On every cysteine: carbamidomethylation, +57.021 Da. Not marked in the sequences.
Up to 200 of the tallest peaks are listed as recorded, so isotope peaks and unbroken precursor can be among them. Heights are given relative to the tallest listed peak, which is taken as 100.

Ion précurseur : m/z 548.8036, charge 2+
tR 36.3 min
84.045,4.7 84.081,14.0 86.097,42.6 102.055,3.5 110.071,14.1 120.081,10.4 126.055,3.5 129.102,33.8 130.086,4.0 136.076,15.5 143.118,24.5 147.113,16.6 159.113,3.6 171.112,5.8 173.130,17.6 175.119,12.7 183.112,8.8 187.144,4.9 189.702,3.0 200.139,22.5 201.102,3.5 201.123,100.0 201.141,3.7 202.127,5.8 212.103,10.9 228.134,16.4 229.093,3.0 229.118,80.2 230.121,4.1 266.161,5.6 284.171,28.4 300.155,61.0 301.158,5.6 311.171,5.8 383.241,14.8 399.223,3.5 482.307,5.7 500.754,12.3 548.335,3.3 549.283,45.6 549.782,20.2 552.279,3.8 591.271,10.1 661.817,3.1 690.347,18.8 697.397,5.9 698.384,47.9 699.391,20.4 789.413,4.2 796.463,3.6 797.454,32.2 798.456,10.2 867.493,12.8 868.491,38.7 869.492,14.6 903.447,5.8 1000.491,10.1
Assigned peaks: 147.113 (y1 +K), 284.171 (y2 +H), 383.241 (y3 +V), 482.307 (y4 +V), 698.384 (y6 +SQ[Deamidated]), 797.454 (y7 +V), 868.491 (y8 +A), 229.118 (b2 +N[Deamidated]L), 300.155 (b3 +A), 399.223 (b4 +V), 129.102 (y1-H2O), 130.086 (y1-NH3), 266.161 (y2-H2O), 201.123 (a2), 143.118 (int(AV-CO)), 171.112 (int(AV)), 84.081 (K-NH3 immonium), 86.097 (L/I immonium), 110.071 (H immonium), 202.127 (a2 isotope), 230.121 (b2 isotope), 301.158 (b3 isotope), 699.391 (y6 isotope), 798.456 (y7 isotope), 869.492 (y8 isotope)
Peptide call: N[Deamidated]LAVSQ[Deamidated]VVHK
Estimated confidence: 0.95
Next best: none found
Modifications: deamidation on N1 and deamidation on Q6 | Chemical formula: C48H81N13O16 | Calculated monoisotopic mass: 1095.5924 Da | Mass error: +0.2 ppm | Matched intensity: 67% | Bond coverage: 7 of 9 | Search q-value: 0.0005 | Protein match: Alpha-1-antichymotrypsin (SERPINA3, P01011) | Position in protein: 351-360 | Order taken from the database: N1-L2, S5-Q6

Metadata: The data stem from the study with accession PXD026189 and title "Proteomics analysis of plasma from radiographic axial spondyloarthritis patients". The sample comes from Homo sapiens. Recorded for this sample: material: depleted plasma; treatment: adalimumab; clinical group: axial spondyloarthritis, responder. Digestion: trypsin. Instrument: Q Exactive HF.